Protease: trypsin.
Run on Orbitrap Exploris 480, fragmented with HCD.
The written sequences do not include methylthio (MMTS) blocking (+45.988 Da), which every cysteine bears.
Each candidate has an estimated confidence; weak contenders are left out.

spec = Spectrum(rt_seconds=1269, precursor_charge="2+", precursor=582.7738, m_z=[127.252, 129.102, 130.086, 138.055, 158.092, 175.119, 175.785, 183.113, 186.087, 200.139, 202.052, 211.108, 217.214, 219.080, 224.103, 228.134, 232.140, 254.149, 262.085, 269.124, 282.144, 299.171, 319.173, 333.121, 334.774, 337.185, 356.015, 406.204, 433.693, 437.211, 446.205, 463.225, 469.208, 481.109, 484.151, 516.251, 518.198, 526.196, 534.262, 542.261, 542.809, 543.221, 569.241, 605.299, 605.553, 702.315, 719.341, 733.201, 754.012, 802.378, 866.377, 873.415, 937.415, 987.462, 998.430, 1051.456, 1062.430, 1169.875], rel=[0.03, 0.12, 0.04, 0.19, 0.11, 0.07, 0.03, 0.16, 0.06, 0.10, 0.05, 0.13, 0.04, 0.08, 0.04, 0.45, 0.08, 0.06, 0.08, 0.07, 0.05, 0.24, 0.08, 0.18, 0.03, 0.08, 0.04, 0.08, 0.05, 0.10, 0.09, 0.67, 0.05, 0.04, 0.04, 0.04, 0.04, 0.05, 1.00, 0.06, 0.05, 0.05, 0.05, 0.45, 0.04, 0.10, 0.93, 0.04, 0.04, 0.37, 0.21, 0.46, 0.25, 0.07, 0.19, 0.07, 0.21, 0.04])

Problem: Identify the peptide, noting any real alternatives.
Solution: LNAM(+15.99)NAAGSSGR
Probability correct: 99%

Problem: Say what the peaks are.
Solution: y(1)-NH3 158.09; y(1) 175.12; internal NA 186.09; a(2) 200.14; b(2)-NH3 211.11; internal AM(+15.99) 219.08; b(2) 228.13; y(2) 232.14; internal M(+15.99)N 262.09; b(3)-NH3 282.14; b(3) 299.17; y(3) 319.17; internal NAM(+15.99) 333.12; y(4) 406.20; y(9)^2+ 433.69; y(10)-CH4SO^2+ 437.21; b(4) 446.21; y(5) 463.23; y(10)^2+ 469.21; y(6)-H2O 516.25; y(6) 534.26; b(5)-NH3 543.22; y(7) 605.30; y(8) 719.34; y(9)-CH4SO 802.38; y(9) 866.38; y(10)-CH4SO 873.42; y(10) 937.42; y(11)-CH4SO 987.46; y(11) 1051.46

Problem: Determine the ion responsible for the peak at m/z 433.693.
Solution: The peak at m/z 433.693 belongs to y(9)^2+, i.e. the last 9 residues (MNAAGSSGR), charge 2+.

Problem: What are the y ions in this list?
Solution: y1, y2, y3, y4, y5, y6, y7, y8, y9, y10 and y11.

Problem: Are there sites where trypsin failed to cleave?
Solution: No, none.